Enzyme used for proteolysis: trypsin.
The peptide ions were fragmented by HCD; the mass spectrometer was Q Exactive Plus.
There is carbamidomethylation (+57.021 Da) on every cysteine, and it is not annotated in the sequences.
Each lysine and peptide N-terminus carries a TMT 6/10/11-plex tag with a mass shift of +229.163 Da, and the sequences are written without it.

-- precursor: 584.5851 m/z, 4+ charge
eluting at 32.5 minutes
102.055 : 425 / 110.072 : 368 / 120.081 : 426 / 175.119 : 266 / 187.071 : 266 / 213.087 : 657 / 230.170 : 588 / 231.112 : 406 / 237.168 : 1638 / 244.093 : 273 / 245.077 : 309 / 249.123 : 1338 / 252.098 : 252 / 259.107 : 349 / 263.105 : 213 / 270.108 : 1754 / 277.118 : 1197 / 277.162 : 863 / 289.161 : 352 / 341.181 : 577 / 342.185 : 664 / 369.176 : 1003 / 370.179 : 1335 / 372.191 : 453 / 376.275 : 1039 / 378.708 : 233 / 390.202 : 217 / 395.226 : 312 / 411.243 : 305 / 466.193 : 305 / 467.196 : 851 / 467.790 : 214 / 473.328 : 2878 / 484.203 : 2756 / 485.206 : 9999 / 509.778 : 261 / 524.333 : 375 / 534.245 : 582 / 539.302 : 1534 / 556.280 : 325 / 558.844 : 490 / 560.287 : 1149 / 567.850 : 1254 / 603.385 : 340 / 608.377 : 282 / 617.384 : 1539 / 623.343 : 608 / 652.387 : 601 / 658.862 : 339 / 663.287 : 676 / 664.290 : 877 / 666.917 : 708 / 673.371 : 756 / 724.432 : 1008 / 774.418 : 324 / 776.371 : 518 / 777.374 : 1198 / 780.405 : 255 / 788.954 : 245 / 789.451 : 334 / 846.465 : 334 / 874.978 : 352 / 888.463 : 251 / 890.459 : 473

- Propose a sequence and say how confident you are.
  YKPSISVVDEDGNPK
Est. probability: 99%

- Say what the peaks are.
  376.275 (y1), 473.328 (y2), 237.168 (y2++), 888.463 (y6), 467.790 (b4++), 524.333 (b5++), 567.850 (b6++), 617.384 (b7++), 666.917 (b8++), 724.432 (b9++), 788.954 (b10++), 846.465 (b11++), 874.978 (b12++), 558.844 (b6-H2O++), 608.377 (b7-H2O++), 102.055 (E immonium), 230.170 (whole tag), 789.451 (b10++ 13C)

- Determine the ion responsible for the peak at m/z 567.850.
  It is b6++ at m/z 567.850: the first 6 residues (YKPSIS), charge 2+.